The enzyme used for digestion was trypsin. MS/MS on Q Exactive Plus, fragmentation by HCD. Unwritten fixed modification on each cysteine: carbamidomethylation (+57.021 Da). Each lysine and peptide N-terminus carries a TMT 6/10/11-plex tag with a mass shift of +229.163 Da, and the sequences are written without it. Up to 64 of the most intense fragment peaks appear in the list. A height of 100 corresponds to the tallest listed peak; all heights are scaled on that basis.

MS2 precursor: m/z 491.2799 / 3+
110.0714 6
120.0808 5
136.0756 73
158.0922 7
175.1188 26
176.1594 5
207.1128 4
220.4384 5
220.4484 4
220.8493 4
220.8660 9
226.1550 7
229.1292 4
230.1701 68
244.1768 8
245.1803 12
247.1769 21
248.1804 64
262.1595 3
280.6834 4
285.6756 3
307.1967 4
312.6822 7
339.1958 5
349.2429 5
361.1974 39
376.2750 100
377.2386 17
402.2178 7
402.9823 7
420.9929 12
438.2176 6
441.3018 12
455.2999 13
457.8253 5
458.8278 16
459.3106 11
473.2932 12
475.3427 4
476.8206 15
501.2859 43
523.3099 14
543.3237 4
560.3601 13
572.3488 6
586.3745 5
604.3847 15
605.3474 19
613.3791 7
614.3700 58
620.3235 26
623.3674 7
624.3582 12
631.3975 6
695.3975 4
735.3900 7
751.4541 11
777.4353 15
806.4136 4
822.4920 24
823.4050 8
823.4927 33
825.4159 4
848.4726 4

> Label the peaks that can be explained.
y1+ +K (376.2750), y2+ +M(+15.99) (523.3099), y2++ (262.1595), y3+ +T (624.3582), y3++ (312.6822), y4+ +A (695.3975), b2+ +DG (402.2178), b3+ +V (501.2859), b4+ +I (614.3700), b5+ +Y (777.4353), b6+ +A (848.4726), y2-CH4SO+ (459.3106), y3-CH4SO+ (560.3601), y3-CH4SO++ (280.6834), y4-CH4SO+ (631.3975), y4-H2O++ (339.1958), a3+ (473.2932), a4+ (586.3745), immonium Y (136.0756), cleaved tag (230.1701)

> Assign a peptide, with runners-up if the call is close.
DGVIYATM(+15.99)K
Confidence in the match: almost certain

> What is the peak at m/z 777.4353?
That's b5+ at m/z 777.4353, in other words the first 5 residues (DGVIY), charge 1+.